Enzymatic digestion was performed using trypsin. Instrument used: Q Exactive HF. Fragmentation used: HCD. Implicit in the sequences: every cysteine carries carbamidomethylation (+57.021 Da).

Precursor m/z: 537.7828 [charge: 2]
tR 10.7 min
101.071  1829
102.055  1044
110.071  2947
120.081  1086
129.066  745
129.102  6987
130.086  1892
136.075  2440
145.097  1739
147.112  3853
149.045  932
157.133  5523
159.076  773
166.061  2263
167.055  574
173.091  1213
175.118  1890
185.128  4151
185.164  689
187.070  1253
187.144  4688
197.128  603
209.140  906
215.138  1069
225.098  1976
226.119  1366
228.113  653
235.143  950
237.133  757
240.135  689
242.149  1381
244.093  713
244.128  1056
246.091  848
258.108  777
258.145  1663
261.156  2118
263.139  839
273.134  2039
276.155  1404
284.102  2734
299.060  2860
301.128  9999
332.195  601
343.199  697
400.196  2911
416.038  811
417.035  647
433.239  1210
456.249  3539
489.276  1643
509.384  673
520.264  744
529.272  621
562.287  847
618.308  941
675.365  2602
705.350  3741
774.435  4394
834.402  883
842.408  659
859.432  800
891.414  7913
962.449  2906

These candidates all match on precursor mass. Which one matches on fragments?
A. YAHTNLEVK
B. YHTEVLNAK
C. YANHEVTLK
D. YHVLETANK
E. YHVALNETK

Answer: D, YHVLETANK. Matched b and y ions: 2 for A, 5 for B, 2 for C, 10 for D and 6 for E.

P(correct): 99%
Peak labels: {"y1": 147.112, "y2": 261.156, "y3": 332.195, "y4": 433.239, "y5": 562.287, "y6": 675.365, "y7": 774.435, "y8++": 456.249, "b2": 301.128, "b3": 400.196, "y1-H2O": 129.102, "y1-NH3": 130.086, "y2-NH3": 244.128, "a2": 273.134, "precursor-NH3++": 529.272, "imm E": 102.055, "imm H": 110.071, "imm Y": 136.075}